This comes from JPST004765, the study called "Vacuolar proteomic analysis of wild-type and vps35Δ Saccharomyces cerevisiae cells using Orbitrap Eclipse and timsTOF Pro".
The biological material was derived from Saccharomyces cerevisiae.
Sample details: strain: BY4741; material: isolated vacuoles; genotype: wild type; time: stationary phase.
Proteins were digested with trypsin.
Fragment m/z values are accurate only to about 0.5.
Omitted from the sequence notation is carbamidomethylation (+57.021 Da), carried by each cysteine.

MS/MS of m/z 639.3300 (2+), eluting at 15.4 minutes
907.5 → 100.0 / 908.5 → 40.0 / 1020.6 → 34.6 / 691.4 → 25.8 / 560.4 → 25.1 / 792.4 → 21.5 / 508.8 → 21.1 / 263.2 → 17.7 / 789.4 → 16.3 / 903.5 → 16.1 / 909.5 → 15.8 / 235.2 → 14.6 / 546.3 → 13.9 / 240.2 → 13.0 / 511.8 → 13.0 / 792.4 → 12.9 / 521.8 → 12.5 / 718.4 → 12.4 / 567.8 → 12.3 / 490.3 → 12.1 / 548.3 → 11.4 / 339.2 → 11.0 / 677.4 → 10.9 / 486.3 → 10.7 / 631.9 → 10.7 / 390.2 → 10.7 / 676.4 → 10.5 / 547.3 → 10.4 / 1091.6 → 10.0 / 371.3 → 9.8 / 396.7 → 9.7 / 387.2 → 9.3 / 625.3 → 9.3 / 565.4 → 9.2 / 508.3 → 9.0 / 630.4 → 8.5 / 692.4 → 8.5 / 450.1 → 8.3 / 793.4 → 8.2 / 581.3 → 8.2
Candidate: VSAIDTMNSIAR
Confidence: very strong
Mods: none
Molecular formula: C52H92N16O19S
Monoisotopic mass: 1276.6445 Da
Precursor mass error: +0.7 ppm
Matched intensity: 55%
Cleavages seen: 6 of 11
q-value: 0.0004
From protein: V-type proton ATPase subunit B (VMA2, P16140)
Residues: 155-166
Taxon: Saccharomyces cerevisiae
Observed mass: 1276.645 Da
Specificity: one end was not made by the enzyme
Residues the ladder does not order: V1-S2, N8-R12
Ions assigned: b3-H2O 240.2, b4 371.3, y7 2+ 396.7, b5 486.3, y10 2+ 546.3, y5 560.4, prec-H2O 2+ 630.4, y6 691.4, y6 13C 692.4, b7 718.4, y7 792.4, y7 13C 793.4, y8 907.5, y8 13C 908.5, y9 1020.6, y10 1091.6